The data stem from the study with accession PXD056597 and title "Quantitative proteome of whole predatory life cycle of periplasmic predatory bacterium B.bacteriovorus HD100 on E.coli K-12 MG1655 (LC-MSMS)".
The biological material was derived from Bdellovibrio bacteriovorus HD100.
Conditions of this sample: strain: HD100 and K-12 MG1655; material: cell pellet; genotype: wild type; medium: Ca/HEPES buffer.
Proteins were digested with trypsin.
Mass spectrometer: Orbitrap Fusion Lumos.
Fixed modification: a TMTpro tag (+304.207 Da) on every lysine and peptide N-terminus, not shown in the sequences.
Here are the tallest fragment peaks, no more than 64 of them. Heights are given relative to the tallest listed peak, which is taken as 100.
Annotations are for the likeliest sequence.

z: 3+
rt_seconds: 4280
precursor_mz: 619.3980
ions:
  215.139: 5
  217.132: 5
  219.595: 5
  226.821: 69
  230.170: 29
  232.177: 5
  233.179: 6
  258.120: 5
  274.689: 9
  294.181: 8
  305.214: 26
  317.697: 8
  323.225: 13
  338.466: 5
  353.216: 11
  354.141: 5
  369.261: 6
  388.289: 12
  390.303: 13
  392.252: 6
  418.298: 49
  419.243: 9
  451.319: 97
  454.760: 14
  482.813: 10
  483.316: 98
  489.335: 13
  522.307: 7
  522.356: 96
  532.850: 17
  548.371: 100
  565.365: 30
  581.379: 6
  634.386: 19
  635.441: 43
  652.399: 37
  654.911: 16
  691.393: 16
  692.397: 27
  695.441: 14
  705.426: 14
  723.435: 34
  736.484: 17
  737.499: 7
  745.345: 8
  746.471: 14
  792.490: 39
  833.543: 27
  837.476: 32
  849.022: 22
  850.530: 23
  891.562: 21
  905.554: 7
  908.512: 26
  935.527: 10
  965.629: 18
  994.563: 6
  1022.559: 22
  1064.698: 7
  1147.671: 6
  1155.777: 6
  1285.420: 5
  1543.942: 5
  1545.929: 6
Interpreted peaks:
- y1 +K, 451.319
- y2 +P, 548.371
- y2^2, 274.689
- y3 +F, 695.441
- y4 +P, 792.490
- y5 +V, 891.562
- b1^2 +K, 369.261
- b3 +ID, 965.629
- b3^2, 483.316
- b4 +V, 1064.698
- b4^2, 532.850
- b5^2 +P, 581.379
- b6^2 +F, 654.911
- whole tag, 305.214
ID: KIDVPFPK [very high]
PTMs: only the fixed ones | Monoisotopic mass: 1855.1753 Da | Matched intensity: 35% | Protein match: Putative 2-component transcriptional regulator (Bd2575, Q6MK38) | Residues: 178-185 | Organism: Bdellovibrio bacteriovorus
Probable co-eluting peptide: IFSANANPTLAK (3+), giving y2 522.356, b2 565.365, y3 635.441, b3 652.399, b4 723.435, y4 736.484, y5 833.543, b5 837.476, b6 908.512, b7 1022.559